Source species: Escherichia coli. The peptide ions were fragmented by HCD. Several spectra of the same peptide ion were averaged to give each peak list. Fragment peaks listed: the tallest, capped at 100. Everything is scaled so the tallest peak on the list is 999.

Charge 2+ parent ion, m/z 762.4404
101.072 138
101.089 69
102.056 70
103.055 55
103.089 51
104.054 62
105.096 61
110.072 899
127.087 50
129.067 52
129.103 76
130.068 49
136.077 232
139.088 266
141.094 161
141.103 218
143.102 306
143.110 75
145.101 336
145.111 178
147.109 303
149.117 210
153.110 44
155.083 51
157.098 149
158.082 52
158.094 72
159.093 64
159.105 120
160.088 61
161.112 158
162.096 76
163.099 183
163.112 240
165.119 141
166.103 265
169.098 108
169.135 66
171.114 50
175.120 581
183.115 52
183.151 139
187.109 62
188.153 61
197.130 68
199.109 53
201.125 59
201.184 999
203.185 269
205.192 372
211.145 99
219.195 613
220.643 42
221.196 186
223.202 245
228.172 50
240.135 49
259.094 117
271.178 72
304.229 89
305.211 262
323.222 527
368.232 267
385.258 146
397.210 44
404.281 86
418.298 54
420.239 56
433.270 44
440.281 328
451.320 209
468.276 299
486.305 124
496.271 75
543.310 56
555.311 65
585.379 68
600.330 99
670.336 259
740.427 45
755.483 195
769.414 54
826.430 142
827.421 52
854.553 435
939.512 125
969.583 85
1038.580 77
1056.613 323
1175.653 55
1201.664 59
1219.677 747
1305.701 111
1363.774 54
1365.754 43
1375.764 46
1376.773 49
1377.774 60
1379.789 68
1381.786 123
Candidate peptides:
#1 [+304.2054]-YSDVGLVTPLR, 0.99
Mods: an iTRAQ 8-plex tag on the N-terminus
Formula: C62[13C]7H114N17[15N]O20
Monoisotopic mass: 1522.8662 Da
Cleavages seen: 9 of 10
Order taken from the database: P9-L10
Matched peaks: imm(Y) at 136.077; y1-NH3 at 158.094; y1 at 175.120; y2-NH3 at 271.178; tag ion at 305.211; y3-NH3 at 368.232; y3 at 385.258; a1 at 440.281; b1 at 468.276; y4 at 486.305; b2 at 555.311; y5 at 585.379; b3 at 670.336; y7 at 755.483; b4 at 769.414; b5 at 826.430; b5 isotope at 827.421; y8 at 854.553; b6 at 939.512; y9 at 969.583; b7 at 1038.580; y10 at 1056.613